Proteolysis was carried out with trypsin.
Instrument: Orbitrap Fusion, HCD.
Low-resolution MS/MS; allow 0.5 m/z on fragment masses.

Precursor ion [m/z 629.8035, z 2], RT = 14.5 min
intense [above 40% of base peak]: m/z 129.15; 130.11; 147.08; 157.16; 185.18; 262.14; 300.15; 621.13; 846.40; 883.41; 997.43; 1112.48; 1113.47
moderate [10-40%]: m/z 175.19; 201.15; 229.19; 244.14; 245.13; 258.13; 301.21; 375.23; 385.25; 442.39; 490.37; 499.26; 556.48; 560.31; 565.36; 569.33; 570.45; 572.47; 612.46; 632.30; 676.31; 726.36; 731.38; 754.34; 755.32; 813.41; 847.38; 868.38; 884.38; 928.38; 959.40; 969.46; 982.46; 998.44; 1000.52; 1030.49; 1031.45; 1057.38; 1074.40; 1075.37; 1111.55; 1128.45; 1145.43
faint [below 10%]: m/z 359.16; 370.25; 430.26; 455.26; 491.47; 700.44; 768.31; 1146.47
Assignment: LADLRGQNEDQ - almost certain
PTMs: none
Mass error: -2.0 ppm
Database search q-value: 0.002
Precursor neutral mass: 1257.592 Da
Order not fixed by the main ion series: G6-Q7
Peaks accounted for: [(129.15, "y1-H2O"), (147.08, "y1"), (157.16, "a2"), (185.18, "b2"), (262.14, "y2"), (300.15, "b3"), (385.25, "a4"), (499.26, "b9(2+)"), (569.33, "b5"), (570.45, "b5 13C"), (621.13, "precursor-H2O(2+)"), (754.34, "b7"), (755.32, "b7 13C"), (846.40, "y7"), (847.38, "y7 13C"), (868.38, "b8"), (959.40, "y8"), (969.46, "a9"), (997.43, "b9"), (998.44, "b9 13C"), (1074.40, "y9"), (1075.37, "y9 13C"), (1112.48, "b10"), (1113.47, "b10 13C"), (1128.45, "y10-NH3"), (1145.43, "y10"), (1146.47, "y10 13C")]